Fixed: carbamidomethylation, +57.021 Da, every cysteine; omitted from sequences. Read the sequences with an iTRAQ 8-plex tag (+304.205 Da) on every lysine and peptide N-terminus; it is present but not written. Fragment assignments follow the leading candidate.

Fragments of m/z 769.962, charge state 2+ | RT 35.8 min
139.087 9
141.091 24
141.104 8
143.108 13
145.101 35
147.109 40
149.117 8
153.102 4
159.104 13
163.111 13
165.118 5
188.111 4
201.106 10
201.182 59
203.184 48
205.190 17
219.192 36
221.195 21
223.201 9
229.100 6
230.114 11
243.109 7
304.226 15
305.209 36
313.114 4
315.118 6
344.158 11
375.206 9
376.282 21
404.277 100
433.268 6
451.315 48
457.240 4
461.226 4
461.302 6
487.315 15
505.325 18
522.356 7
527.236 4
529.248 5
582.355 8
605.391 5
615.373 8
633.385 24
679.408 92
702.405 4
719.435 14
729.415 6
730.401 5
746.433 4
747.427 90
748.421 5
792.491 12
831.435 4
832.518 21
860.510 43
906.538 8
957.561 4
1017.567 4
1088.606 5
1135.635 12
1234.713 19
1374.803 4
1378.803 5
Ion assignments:
  201.106 PM-CO internal
  229.100 PM internal
  230.114 TQ internal
  243.109 QN internal
  305.209 intact tag
  376.282 a1
  404.277 b1
  451.315 y1
  457.240 TQNL internal
  487.315 b2-H2O
  505.325 b2
  582.355 y2
  605.391 a3
  615.373 b3-H2O
  633.385 b3
  679.408 y3
  719.435 a4
  729.415 b4-H2O
  730.401 b4-NH3
  747.427 b4
  792.491 y4
  832.518 a5
  860.510 b5
  906.538 y5
  957.561 b6
  1017.567 y6-NH3
  1088.606 b7
  1135.635 y7
Putative peptide: VTQNLPMK
Match confidence: 99%
Next best: none in contention
Modifications: only the fixed ones; Molecular formula: C54[13C]14H119N17[15N]2O18S; Calculated monoisotopic mass: 1537.9112 Da; Measured neutral mass: 1537.909 Da

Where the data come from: Organism(s): Capra hircus. Sample details: strain: Anhui white goat; material: ovary; itraq mix: prepubertal and pubertal ovaries. Enzyme: trypsin. These spectra were measured on Q Exactive HF.